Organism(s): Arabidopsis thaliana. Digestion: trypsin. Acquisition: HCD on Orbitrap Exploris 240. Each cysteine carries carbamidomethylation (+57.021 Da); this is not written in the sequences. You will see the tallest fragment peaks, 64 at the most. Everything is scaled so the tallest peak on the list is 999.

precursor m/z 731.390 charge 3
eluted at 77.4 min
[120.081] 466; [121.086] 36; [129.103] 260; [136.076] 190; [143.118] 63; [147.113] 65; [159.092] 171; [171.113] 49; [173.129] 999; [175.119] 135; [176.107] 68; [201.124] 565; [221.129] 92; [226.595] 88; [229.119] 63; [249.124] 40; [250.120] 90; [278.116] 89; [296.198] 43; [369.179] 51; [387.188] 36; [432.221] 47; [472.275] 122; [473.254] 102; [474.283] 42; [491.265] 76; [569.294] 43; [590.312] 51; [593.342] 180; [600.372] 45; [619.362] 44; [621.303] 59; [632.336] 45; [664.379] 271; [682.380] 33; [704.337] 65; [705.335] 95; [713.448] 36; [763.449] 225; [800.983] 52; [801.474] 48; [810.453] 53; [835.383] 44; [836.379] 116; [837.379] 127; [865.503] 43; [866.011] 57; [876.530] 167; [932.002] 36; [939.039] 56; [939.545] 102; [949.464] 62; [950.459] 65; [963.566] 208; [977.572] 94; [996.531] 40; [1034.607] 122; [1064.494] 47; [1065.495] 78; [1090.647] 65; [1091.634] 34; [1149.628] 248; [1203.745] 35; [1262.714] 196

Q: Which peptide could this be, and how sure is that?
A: SLEGWADETLLTYLKPVEK, 99%

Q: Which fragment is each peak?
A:
  173.129 a2
  201.124 b2
  129.103 y1-H2O
  136.076 imm. Y
  159.092 imm. W
  876.530 y7
  472.275 y4
  977.572 y8
  147.113 y1
  1090.647 y9
  810.453 y14^2+
  369.179 b4-H2O
  600.372 y5
  996.531 y17^2+
  713.448 y6
  387.188 b4
  932.002 y16^2+
  1203.745 y10

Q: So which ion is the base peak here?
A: The signal at m/z 173.129 corresponds to a2, namely the first 2 residues (SL), charge 1+, minus CO.

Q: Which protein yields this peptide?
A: Stearoyl-[acyl-carrier-protein] 9-desaturase 5, chloroplastic (S-ACP-DES5, Q9M879), residues 74 to 92 (other genes whose proteins hold it: 2).

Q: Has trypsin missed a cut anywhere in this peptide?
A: Missed sites: 0.